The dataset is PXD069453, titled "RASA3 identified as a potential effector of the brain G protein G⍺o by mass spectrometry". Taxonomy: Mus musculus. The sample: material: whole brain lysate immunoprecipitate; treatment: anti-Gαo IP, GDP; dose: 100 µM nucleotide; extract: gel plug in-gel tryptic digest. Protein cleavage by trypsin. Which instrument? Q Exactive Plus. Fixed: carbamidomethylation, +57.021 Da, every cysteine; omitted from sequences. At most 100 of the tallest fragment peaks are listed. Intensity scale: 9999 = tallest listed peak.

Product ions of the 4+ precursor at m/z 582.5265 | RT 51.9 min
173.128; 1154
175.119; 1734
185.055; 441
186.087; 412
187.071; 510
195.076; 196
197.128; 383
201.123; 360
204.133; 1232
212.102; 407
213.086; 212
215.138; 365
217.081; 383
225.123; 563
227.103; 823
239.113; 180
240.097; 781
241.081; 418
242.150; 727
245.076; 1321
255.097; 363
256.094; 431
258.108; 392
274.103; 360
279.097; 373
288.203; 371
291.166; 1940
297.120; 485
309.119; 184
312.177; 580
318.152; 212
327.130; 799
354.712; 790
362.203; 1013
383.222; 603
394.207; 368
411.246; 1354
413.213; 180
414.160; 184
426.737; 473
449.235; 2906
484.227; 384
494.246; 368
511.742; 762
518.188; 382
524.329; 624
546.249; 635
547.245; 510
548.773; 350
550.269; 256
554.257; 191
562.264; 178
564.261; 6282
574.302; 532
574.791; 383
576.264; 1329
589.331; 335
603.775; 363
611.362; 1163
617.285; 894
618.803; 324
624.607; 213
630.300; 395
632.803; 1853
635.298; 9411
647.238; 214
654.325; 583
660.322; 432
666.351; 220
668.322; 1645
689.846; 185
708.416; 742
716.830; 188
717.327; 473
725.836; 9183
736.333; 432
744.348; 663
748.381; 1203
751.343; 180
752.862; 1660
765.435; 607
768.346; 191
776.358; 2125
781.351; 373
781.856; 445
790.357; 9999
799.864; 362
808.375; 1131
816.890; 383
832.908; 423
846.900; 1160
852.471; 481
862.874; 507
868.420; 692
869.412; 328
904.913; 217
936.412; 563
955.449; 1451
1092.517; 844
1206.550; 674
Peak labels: 187.07 [AD internal]; 204.13 [y(2)]; 217.08 [DE-CO internal]; 225.12 [y(5) 2+]; 239.11 [b(4)-NH3 2+]; 240.10 [EQ-H2O internal]; 245.08 [DE internal]; 256.09 [AN[Deamidated]S-H2O internal]; 258.11 [EQ internal]; 274.10 [AN[Deamidated]S internal]; 291.17 [y(3)]; 318.15 [y(7) 2+]; 362.20 [y(4)]; 449.24 [y(5)]; 484.23 [b(12) 3+]; 494.25 [b(4)]; 511.74 [b(8) 2+]; 546.25 [y(6)-H2O]; 564.26 [y(6)]; 576.26 [b(9) 2+]; 617.29 [y(7)-H2O]; 632.80 [b(10) 2+]; 635.30 [y(7)]; 668.32 [b(11) 2+]; 716.83 [b(12)-H2O 2+]; 717.33 [b(12)-NH3 2+]; 725.84 [b(12) 2+]; 748.38 [y(8)]; 751.34 [b(6)]; 781.35 [b(13)-H2O 2+]; 781.86 [b(13)-H2O 2+ isotope]; 790.36 [b(13) 2+]; 846.90 [b(14) 2+]
Possible sequences:
1. RHAEQERDELADEIAN[Deamidated]SASGK - 99%
Calculated monoisotopic mass: 2326.0785 Da
Error: -0.7 ppm
Explained intensity: 61%
Cleavages seen: 14 of 20
From protein: Myosin-10 (Myh10, Q61879)
Measured neutral mass: 2326.077 Da
Order taken from the database: R1-E4, Q5-E6, R7-D8, G20-K21